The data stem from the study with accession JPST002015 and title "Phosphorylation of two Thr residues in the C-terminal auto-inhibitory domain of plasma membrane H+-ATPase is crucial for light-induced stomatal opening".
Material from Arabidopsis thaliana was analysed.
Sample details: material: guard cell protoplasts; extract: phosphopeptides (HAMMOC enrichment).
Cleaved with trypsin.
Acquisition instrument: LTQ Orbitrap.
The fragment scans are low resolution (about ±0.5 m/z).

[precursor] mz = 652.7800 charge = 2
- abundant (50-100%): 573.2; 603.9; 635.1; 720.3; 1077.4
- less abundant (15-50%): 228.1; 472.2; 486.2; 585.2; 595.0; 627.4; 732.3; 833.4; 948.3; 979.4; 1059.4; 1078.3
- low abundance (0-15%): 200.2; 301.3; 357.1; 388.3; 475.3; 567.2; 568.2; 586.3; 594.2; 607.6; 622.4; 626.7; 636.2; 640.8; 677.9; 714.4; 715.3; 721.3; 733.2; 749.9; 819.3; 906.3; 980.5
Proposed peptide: NIEDIFSSGS[+79.9663]R
Match probability: 0.85
Other contenders: NIEDIFSS[+79.9663]GSR, probability 0.10
Modified residues: phosphorylation on S10; Elemental formula: C51H82N15O23P; Monoisotopic mass: 1303.5446 Da; Matched intensity: 76%; Cleavages seen: 7 of 10; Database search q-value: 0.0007; Observed mass: 1303.545 Da
Assignments, assuming the first:
486.2,y4
573.2,y5
720.3,y6
833.4,y7
948.3,y8
1077.4,y9
228.1,b2
357.1,b3
472.2,b4
585.2,b5
732.3,b6
819.3,b7
906.3,b8
301.3,y3-H3PO4
388.3,y4-H3PO4
475.3,y5-H3PO4
622.4,y6-H3PO4
979.4,y9-H3PO4
567.2,b5-H2O
714.4,b6-H2O
715.3,b6-NH3
200.2,a2
603.9,prec-H3PO4++
586.3,b5 iso1
721.3,y6 iso1
733.2,b6 iso1
980.5,y9-H3PO4 iso1
1078.3,y9 iso1